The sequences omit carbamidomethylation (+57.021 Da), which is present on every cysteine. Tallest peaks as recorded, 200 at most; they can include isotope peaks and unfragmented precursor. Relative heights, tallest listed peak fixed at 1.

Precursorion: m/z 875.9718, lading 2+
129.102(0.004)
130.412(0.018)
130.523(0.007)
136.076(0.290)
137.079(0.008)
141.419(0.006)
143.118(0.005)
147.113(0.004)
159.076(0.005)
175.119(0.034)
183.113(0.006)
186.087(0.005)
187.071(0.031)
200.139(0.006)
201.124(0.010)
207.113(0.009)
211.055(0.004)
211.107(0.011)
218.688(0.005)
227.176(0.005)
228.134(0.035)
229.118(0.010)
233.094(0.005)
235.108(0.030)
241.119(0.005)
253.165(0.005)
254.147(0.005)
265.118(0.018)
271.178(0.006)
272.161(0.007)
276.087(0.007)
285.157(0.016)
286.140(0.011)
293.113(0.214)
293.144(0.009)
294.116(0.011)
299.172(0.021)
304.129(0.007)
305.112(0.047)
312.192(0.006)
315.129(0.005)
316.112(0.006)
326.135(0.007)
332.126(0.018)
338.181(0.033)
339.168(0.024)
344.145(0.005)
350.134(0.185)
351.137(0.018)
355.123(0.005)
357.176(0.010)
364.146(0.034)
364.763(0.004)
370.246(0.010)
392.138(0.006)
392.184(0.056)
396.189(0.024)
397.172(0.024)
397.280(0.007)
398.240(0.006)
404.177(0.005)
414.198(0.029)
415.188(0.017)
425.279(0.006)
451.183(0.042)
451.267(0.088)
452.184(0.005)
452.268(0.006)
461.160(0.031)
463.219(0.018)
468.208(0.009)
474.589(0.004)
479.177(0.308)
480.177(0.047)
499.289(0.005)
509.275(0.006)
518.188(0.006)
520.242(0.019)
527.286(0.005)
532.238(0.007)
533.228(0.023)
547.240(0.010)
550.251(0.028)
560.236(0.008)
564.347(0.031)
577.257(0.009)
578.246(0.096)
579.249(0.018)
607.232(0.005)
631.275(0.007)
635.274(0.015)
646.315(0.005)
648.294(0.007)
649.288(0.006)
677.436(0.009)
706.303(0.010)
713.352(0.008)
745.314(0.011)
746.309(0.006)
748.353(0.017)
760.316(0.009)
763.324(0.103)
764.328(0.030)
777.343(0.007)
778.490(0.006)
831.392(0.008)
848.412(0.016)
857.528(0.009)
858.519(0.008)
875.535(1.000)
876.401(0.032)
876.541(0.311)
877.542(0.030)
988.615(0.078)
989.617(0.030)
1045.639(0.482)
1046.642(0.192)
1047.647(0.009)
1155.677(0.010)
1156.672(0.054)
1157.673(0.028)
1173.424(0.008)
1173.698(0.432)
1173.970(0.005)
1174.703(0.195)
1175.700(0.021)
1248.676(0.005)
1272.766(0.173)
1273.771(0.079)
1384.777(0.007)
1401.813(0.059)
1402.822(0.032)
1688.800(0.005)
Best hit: DAYEVQGIPTLILYR (high, 99%)
Precursor error: -0.6 ppm
Backbone bonds with an ion: 11 of 14
Measured neutral mass: 1749.929 Da
Residues the ladder does not order: D1-A2, I8-T10
Fragment ions:
ion	m/z
y1	175.12
y2	338.18
y3	451.27
y4	564.35
y5	677.44
y8	988.62
y9	1045.64
y10	1173.70
y11	1272.77
y12	1401.81
b2	187.07
b3	350.13
b4	479.18
b5	578.25
b6	706.30
b7	763.32
y7-H2O	857.53
y10-H2O	1155.68
y10-NH3	1156.67
y12-NH3	1384.78
b3-H2O	332.13
b5-H2O	560.24
b7-H2O	745.31
a2	159.08
a4	451.18
a5	550.25
int. QG	186.09
int. VQ-CO	200.14
int. EV-CO	201.12
int. AY-CO	207.11
int. EV-H2O	211.11
int. LI	227.18
int. VQ	228.13
int. EV	229.12
int. AY	235.11
int. YE-CO	265.12
int. VQG	285.16
int. YE	293.11
int. QGI	299.17
int. IPT	312.19
int. EVQ-H2O	339.17
int. EVQ	357.18
int. YEV	392.18
int. VQGI	398.24
int. EVQG	414.20
int. AYEV	463.22
int. YEVQ	520.24
immonium Y	136.08
immonium Y isotope	137.08
int. YE isotope	294.12
b3 isotope	351.14
a4 isotope	452.18
y3 isotope	452.27
b4 isotope	480.18
b5 isotope	579.25
b7 isotope	764.33
y8 isotope	989.62
y9 isotope	1046.64
y9 2nd isotope	1047.65
y10-NH3 isotope	1157.67
y10 isotope	1174.70
y10 2nd isotope	1175.70
y11 isotope	1273.77
y12 isotope	1402.82

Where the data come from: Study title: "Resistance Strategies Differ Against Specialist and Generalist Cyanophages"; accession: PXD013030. The sample: organism: Synechococcus; treatment: cyanophage infection. Proteolysis was carried out with trypsin. Recorded with HCD fragmentation (instrument: Q Exactive).